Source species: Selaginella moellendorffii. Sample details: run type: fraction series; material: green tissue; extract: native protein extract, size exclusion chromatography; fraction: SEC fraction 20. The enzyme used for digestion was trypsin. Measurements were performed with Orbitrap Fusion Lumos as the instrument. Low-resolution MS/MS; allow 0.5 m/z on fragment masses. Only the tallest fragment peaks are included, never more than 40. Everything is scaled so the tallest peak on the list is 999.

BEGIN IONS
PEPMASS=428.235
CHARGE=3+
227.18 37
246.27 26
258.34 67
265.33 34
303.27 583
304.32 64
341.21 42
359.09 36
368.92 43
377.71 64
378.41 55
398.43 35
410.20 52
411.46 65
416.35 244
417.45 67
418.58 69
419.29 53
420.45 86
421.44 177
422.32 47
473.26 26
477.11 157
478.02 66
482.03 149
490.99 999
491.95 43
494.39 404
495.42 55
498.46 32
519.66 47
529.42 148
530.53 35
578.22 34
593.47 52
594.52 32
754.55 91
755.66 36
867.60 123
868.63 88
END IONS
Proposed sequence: TSHLWELLGAR 98%
Modified residues: none
Chemical formula: C58H91N17O16
Cleavages seen: 4 of 10
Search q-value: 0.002
Protein: Flavanone 4-reductase (SELMODRAFT_148550, D8RN49)
Position in protein: 43-53
Observed mass: 1281.683 Da
Stretches of unproven order: T1-E6, A10-R11
Fragment annotation:
y2	246.27
y3	303.27
y4	416.35
y5	529.42
y5^2	265.33
b6	754.55
b6^2	377.71
b7	867.60
b8^2	490.99
b4-18	421.44
b8-18^2	482.03
y4+i	417.45
b4-18+i	422.32
y5+i	530.53
b6+i	755.66
b7+i	868.63